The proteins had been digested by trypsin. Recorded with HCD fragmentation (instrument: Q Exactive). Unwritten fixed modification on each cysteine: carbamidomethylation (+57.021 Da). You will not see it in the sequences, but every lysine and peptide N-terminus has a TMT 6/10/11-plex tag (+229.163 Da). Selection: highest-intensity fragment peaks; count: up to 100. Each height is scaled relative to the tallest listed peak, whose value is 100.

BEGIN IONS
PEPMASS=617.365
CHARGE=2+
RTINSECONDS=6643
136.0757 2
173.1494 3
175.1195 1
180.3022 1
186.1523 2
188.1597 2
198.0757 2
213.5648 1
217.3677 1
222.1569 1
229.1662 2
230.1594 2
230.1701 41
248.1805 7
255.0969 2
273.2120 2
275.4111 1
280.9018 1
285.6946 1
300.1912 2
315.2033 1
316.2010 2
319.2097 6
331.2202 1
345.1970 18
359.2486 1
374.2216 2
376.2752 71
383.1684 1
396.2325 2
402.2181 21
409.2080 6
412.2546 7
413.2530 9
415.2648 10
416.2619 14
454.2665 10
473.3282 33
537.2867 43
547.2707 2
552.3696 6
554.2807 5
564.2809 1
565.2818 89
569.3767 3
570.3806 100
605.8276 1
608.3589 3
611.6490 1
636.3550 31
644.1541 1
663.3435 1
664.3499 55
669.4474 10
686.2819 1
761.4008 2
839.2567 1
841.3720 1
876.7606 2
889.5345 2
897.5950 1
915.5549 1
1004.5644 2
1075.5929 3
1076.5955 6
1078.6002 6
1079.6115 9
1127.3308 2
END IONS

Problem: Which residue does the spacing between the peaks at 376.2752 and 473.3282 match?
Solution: The spacing comes out at 97.0530. That corresponds to proline (P), residue mass 97.0528.

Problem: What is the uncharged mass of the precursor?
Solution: From (m/z − 1.00728) × 2 we get 1232.715 Da.

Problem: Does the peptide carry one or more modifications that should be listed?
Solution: Negative.

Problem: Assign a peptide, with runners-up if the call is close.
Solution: DGYVPPK
Estimated probability: 99%
Other possibilities: none in contention

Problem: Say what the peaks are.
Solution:
m/z 376.2752: y1 +K
m/z 473.3282: y2 +P
m/z 570.3806: y3 +P
m/z 669.4474: y4 +V
m/z 889.5345: y6 +GY
m/z 345.1970: b1 +D
m/z 402.2181: b2 +G
m/z 565.2818: b3 +Y
m/z 664.3499: b4 +V
m/z 761.4008: b5 +P
m/z 359.2486: y1-NH3
m/z 552.3696: y3-H2O
m/z 547.2707: b3-H2O
m/z 374.2216: a2
m/z 537.2867: a3
m/z 636.3550: a4
m/z 608.3589: precursor-H2O^2
m/z 136.0757: immonium Y
m/z 230.1701: tag ion